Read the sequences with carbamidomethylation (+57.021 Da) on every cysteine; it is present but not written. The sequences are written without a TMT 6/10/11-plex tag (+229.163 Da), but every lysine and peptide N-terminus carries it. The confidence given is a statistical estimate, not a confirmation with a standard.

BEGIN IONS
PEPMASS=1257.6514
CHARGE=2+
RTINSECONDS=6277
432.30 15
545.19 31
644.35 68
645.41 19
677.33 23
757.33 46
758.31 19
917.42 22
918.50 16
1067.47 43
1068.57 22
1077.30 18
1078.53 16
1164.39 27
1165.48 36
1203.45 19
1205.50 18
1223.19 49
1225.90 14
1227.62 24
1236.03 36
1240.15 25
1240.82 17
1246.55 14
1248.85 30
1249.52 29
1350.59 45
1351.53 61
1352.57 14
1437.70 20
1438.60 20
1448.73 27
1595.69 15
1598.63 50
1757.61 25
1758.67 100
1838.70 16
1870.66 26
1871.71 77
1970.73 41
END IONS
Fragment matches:
677.33,y4
1067.47,y7 +FNE
1350.59,y10 +PSV
1437.70,y11 +S
1757.61,y13 +CC
1870.66,y14 +I
432.30,b2 +TT
545.19,b3 +I
644.35,b4 +V
757.33,b5 +I
917.42,b6 +C
1077.30,b7 +C
1164.39,b8 +S
1248.85,precursor-H2O++
1249.52,precursor-NH3++
645.41,b4 M+1
758.31,b5 M+1
918.50,b6 M+1
1068.57,y7 M+1
1438.60,y11 M+1
Best candidate: TTIVICCSPSVFNEAETK
Estimated probability: 0.99
Not ruled out: none in contention
Mods: only the fixed ones | Chemical formula: C103[13C]8H182N24[15N]2O35S2 | Calculated mass: 2513.2911 Da | Share of listed intensity explained: 46% | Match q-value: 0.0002 | Measured neutral mass: 2513.288 Da

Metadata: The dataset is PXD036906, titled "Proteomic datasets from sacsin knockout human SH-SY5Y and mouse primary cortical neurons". Source species: Mus musculus. Protease used: trypsin. Fragmentation used: CID. Fragments were measured at unit resolution, so match them within 0.5 m/z.